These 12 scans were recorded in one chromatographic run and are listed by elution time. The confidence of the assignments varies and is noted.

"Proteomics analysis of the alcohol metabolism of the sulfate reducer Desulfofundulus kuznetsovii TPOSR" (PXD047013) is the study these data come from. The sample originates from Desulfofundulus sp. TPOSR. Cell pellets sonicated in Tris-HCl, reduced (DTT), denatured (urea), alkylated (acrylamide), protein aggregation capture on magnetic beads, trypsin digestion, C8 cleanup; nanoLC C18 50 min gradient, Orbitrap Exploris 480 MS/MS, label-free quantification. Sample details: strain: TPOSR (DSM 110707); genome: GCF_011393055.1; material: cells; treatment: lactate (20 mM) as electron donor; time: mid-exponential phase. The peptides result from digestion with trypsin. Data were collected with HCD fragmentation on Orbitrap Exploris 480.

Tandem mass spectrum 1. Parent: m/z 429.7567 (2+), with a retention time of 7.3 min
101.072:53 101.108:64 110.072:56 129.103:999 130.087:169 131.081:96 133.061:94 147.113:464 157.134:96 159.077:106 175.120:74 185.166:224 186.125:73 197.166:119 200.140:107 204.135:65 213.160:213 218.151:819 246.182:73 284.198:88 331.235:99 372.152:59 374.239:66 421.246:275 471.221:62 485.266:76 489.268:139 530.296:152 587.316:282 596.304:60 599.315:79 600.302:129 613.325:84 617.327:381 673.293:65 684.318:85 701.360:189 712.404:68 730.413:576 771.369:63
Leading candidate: KLQDQVK
Confidence: 99%
Also possible: n/a
PTMs: none | Calculated mass: 857.4971 Da | Peptide ends: one end was not made by the enzyme
Peak assignments: immonium Q (101.072) | a1 (101.108) | y1-H2O (129.103) | y1-NH3 (130.087) | y1 (147.113) | y2 (246.182) | int. QDQ (372.152) | y3 (374.239) | prec-NH3++ (421.246) | int. QDQV (471.221) | y4 (489.268) | b5-NH3 (596.304) | y5-H2O (599.315) | y5-NH3 (600.302) | b5 (613.325) | y5 (617.327) | b6 (712.404) | y6 (730.413)

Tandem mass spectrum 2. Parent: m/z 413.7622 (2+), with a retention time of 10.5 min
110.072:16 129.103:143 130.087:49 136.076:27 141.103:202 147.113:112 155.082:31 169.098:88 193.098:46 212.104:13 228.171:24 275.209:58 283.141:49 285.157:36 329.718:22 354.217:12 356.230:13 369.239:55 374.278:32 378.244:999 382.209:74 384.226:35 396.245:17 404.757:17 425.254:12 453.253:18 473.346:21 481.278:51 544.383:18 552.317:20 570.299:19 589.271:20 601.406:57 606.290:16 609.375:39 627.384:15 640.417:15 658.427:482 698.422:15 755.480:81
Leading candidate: APGGAVVKK
Confidence: 99%
Also possible: n/a
PTMs: none | Calculated mass: 825.5072 Da | Protein: Dihydroxy-acid dehydratase (ilvD, A0A1M6E5L9) | Peptide ends: one end was not made by the enzyme
Peak assignments: y1-H2O (129.103) | y1-NH3 (130.087) | a2 (141.103) | y1 (147.113) | int. PG (155.082) | b2 (169.098) | int. PGG (212.104) | int. VK (228.171) | y2 (275.209) | b4 (283.141) | int. GGAV (285.157) | y7++ (329.718) | y3 (374.278) | y8++ (378.244) | int. PGGAV (382.209) | prec-H2O++ (404.757) | y4 (473.346) | int. PGGAVV (481.278) | y5 (544.383) | b7 (552.317) | y6 (601.406) | y7 (658.427) | y8 (755.480)

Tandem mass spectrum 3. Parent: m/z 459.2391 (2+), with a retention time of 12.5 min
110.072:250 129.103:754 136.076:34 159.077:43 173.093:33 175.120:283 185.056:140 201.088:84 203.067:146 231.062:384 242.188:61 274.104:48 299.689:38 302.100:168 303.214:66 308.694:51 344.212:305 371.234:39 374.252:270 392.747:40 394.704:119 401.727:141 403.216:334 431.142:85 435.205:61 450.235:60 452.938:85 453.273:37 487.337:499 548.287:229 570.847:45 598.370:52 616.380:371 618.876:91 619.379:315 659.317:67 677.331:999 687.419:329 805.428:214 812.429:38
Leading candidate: DDAELAKR
Confidence: 99%
Also possible: n/a
PTMs: none | Calculated mass: 916.4614 Da | Peptide ends: one end was not made by the enzyme
Peak assignments: int. AE-CO (173.093) | y1 (175.120) | int. AE (201.088) | a2 (203.067) | b2 (231.062) | a3 (274.104) | y5-H2O++ (299.689) | b3 (302.100) | y2 (303.214) | y5++ (308.694) | y6++ (344.212) | y3 (374.252) | y7++ (401.727) | b4 (431.142) | prec-H2O++ (450.235) | y4 (487.337) | y5-H2O (598.370) | y5 (616.380) | y6 (687.419)

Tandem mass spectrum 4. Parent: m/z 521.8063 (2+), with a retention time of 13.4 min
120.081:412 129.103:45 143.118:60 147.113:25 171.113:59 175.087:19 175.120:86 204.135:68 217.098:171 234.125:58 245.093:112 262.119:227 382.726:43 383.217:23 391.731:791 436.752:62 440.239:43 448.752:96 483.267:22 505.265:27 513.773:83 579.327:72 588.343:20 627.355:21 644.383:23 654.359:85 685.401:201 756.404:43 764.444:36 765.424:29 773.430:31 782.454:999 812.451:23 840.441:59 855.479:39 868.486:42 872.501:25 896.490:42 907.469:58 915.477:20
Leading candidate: AVVEEIARR
Confidence: 75%
Also possible: n/a
Peak assignments: a2 (143.118) | b2 (171.113) | y1 (175.120) | y7++ (436.752) | y5-NH3 (627.355) | y5 (644.383) | y6-NH3 (756.404) | y6 (773.430) | y7-NH3 (855.479) | b8 (868.486) | y7 (872.501)

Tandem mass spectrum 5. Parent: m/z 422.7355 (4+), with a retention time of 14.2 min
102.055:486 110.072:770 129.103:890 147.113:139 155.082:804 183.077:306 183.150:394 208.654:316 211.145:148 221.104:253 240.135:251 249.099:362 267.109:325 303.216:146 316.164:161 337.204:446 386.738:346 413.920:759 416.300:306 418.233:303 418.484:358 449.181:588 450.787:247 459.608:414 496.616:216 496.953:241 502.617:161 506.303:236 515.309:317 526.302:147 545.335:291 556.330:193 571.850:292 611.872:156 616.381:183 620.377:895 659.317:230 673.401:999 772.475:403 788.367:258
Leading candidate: EAE[-18.0106]HPIEKVGAELRK
Confidence: 50%
Also possible: E[-18.0106]AEHPIEKVGAELRK, probability 35%
Protein: Ketol-acid reductoisomerase (NADP(+)) (ilvC, A0A1M6E5V0)
Peak assignments under the best match: a1 (102.055) | immonium H (110.072) | y1-H2O (129.103) | y1 (147.113) | b2-H2O (183.077) | int. PI-CO (183.150) | y3++ (208.654) | int. PI (211.145) | int. E[-18.0106]H-CO (221.104) | int. E[-18.0106]H (249.099) | y2 (303.216) | y6++ (337.204) | y7++ (386.738) | y11+++ (413.920) | y3 (416.300) | prec-H2O++++ (418.233) | prec-NH3++++ (418.484) | b4 (449.181) | y8++ (450.787) | y12+++ (459.608) | y13+++ (496.616) | y13+++ isotope (496.953) | y9-H2O++ (506.303) | y9++ (515.309) | y10++ (571.850) | y5 (616.381) | y11++ (620.377) | b6 (659.317) | y6 (673.401) | y7 (772.475) | b7 (788.367)

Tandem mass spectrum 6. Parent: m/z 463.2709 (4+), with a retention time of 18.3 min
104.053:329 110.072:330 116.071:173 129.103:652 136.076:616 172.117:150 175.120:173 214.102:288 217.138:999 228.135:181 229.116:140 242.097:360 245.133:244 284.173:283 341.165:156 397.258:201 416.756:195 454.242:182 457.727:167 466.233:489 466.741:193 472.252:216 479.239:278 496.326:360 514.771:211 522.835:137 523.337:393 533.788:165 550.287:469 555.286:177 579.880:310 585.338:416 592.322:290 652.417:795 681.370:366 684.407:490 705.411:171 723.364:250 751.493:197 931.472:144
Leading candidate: RTKEDAIDPAVGVVLHK with an M+2 precursor
Confidence: 70%
Also possible: n/a
Peak assignments: immonium H (110.072) | y1-H2O (129.103) | y2 (284.173) | y3 (397.258) | y4 (496.326) | y6 (652.417) | y7 (751.493)

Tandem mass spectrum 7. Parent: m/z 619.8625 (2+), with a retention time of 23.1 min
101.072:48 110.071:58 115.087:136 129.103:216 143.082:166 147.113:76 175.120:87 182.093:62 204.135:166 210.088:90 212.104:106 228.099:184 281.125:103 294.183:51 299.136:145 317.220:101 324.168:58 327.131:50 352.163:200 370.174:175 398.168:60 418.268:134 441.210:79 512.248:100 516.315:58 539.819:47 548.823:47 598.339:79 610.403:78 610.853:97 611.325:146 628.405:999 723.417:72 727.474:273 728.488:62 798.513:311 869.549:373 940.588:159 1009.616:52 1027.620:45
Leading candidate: AAS[-18.0106]SAAAVPLTLGK
Confidence: 65%
Also possible: AASS[-18.0106]AAAVPLTLGK, probability 25%
Protein: Heterodisulfide reductase subunit A (SAMN02745219_00975, A0A1M6DMM5)
Peak assignments under the best match: a2 (115.087) | y1-H2O (129.103) | b2 (143.082) | y1 (147.113) | y2 (204.135) | int. AS[-18.0106]S-H2O (210.088) | b3 (212.104) | int. AS[-18.0106]S (228.099) | b4-H2O (281.125) | b4 (299.136) | y3 (317.220) | b5-H2O (352.163) | b5 (370.174) | y4 (418.268) | b6 (441.210) | b7 (512.248) | y12-H2O++ (539.819) | y12++ (548.823) | prec-H2O++ (610.853) | y6 (628.405) | y7 (727.474) | y8 (798.513) | y9 (869.549) | y10 (940.588) | y11-H2O (1009.616) | y11 (1027.620)

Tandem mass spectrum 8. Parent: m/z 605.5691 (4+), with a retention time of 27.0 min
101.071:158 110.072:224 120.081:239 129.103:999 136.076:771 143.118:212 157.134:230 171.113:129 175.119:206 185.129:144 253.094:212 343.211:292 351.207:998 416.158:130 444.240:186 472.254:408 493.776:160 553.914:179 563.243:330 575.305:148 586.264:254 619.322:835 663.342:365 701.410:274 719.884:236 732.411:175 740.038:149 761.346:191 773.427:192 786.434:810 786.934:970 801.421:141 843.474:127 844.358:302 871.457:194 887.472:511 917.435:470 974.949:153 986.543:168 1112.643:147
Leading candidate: not identified

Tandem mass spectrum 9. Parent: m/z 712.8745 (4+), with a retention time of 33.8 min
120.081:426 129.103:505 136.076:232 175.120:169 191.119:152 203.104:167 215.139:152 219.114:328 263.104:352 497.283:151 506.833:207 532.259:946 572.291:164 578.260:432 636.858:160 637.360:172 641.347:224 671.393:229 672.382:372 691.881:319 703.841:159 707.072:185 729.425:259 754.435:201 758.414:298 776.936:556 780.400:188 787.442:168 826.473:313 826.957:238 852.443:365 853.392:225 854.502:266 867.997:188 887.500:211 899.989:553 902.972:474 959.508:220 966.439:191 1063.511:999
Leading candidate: TTYEIMNPVM[+15.9949]VGISQSNLVLGKHSGR with an M+1 precursor
Confidence: 85%
Also possible: n/a
PTMs: oxidation on M10 | Calculated mass: 2846.4419 Da | Protein: 2-isopropylmalate synthase (leuA, A0A1M6E579)
Peak assignments: immonium Y (136.076) | y1 (175.120) | b2 (203.104) | y6 (641.347) | y13++ (691.881) | y7 (754.435) | y15++ (776.936) | y16++ (826.473) | y17++ (899.989)

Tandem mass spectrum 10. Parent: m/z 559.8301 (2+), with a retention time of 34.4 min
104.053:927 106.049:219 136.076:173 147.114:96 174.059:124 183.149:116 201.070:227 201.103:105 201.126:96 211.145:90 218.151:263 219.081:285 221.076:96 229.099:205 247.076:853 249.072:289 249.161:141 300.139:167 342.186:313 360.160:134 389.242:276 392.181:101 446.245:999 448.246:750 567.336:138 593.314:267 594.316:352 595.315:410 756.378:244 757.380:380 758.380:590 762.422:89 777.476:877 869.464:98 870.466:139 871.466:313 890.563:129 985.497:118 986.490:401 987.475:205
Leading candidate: MPLPIALAHR
Confidence: 35%
Also possible: n/a
Peak assignments: immonium M (104.053) | a2 (201.103) | b2 (229.099) | b3 (342.186) | y7++ (389.242) | y5 (567.336) | y7 (777.476) | y8 (890.563)

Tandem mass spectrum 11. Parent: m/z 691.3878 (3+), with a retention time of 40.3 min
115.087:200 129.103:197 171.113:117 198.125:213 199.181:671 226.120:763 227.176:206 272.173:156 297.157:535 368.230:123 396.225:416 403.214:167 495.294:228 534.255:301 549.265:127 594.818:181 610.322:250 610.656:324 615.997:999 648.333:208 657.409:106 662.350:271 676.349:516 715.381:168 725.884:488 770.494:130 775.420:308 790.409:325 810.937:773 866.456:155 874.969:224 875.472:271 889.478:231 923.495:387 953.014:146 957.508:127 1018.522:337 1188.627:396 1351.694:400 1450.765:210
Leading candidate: none found

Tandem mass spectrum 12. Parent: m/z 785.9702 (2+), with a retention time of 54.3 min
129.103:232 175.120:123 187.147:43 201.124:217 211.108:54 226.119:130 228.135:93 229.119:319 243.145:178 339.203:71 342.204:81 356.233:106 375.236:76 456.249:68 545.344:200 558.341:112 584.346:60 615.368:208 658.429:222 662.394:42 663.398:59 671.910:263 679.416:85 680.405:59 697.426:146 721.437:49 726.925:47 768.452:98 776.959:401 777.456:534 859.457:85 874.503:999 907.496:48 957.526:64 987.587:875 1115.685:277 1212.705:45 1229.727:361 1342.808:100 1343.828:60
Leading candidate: EVINKLSELGLSLR
Confidence: 90%
Also possible: n/a
PTMs: none | Calculated mass: 1569.9090 Da | Protein: DNA-directed RNA polymerase subunit alpha (rpoA, A0A1M6GAI9) | Peptide ends: one end was not made by the enzyme
Peak assignments: y1 (175.120) | a2 (201.124) | b2-H2O (211.108) | int. IN (228.135) | b2 (229.119) | int. NK (243.145) | b3 (342.204) | int. INK (356.233) | y3 (375.236) | b4 (456.249) | y5 (545.344) | y10++ (558.341) | b5 (584.346) | y11++ (615.368) | y6 (658.429) | y12-NH3++ (663.398) | y12++ (671.910) | b6-H2O (679.416) | b6-NH3 (680.405) | b6 (697.426) | y13++ (721.437) | prec-H2O++ (776.959) | prec-NH3++ (777.456) | y8 (874.503) | y9 (987.587) | y10 (1115.685) | y11-NH3 (1212.705) | y11 (1229.727) | y12 (1342.808)